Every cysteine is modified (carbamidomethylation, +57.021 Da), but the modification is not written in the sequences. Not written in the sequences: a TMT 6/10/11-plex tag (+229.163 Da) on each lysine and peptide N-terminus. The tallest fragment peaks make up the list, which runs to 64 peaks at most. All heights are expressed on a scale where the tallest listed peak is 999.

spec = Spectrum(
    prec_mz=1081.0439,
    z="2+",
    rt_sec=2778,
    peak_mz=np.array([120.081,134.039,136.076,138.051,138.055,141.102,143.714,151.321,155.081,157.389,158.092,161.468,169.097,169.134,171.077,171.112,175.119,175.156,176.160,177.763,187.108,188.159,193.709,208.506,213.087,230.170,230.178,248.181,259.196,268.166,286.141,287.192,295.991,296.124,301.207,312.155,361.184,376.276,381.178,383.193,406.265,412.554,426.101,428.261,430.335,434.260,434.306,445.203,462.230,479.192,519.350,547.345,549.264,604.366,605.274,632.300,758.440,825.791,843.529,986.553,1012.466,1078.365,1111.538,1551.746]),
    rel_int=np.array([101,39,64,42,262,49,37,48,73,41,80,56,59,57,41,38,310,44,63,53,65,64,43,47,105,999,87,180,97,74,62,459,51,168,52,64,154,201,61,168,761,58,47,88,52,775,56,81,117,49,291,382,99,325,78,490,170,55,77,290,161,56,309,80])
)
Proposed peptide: GFIGPGIDVPAPDM(ox)STGER - secure, 99%
Modifications: oxidation on M14 | Precursor error: +0.4 ppm | Share of listed intensity explained: 74% | Cleavages seen: 10 of 18 | Protein match: Glutamate dehydrogenase 1, mitochondrial (Glud1, P10860) | Residues: 213-231 | Protein's organism: Rattus norvegicus
What each peak is:
y1: 175.119
y3: 361.184
y4: 462.230
y5: 549.264
b1: 287.192
b2: 434.260
b3: 547.345
b4: 604.366
b6: 758.440
b8: 986.553
y1-NH3: 158.092
y4-NH3: 445.203
y6-CH4SO: 632.300
y10-CH4SO: 1012.466
y11-CH4SO: 1111.538
a1: 259.196
a2: 406.265
a3: 519.350
internal PA-CO: 141.102
internal GP: 155.081
internal PA: 169.097
internal IG: 171.112
internal PD: 213.087
internal IGP: 268.166
internal GID: 286.141
internal DVP: 312.155
internal PAPD: 381.178
internal PGID: 383.193
imm(F): 120.081
cleaved tag: 230.170

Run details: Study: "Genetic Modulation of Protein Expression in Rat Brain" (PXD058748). Source species: Rattus norvegicus. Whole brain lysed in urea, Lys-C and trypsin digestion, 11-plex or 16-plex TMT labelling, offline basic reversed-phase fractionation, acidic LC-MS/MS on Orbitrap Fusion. Experimental condition: material: whole brain. For digestion, trypsin was used. Acquisition: HCD on Orbitrap Fusion.